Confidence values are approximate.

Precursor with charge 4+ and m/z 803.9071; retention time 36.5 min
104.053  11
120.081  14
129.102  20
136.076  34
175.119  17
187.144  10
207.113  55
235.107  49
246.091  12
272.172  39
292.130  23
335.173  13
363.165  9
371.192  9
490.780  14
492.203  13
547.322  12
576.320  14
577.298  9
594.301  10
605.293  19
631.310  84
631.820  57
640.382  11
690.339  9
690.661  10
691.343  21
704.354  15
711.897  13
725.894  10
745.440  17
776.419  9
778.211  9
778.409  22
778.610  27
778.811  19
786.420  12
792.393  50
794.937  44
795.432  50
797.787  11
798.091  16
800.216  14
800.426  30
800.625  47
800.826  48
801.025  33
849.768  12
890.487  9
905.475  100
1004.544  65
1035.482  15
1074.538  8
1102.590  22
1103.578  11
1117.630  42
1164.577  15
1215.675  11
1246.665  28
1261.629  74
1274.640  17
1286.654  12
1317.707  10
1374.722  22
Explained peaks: y10 (1164.577), y11 +P (1261.629), y11++ (631.310), y24+++ (849.768), b2 +AY (235.107), b13++ (605.293), y1-H2O (129.102), a2 (207.113), immonium M (104.053), immonium F (120.081), immonium Y (136.076)
Best candidate: AYVGGAFPSACGKTNLAMLVPPASYREAGWK
Match confidence: 0.60
Runners-up: n/a

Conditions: The specimen is from Akkermansia muciniphila ATCC BAA-835. Experimental condition: strain: MucT (ATCC BAA-835); material: cells; medium: basal medium; treatment: vehicle control; time: 12 h. Protease used: trypsin. MS2 spectra: HCD, acquired on Orbitrap Exploris 480.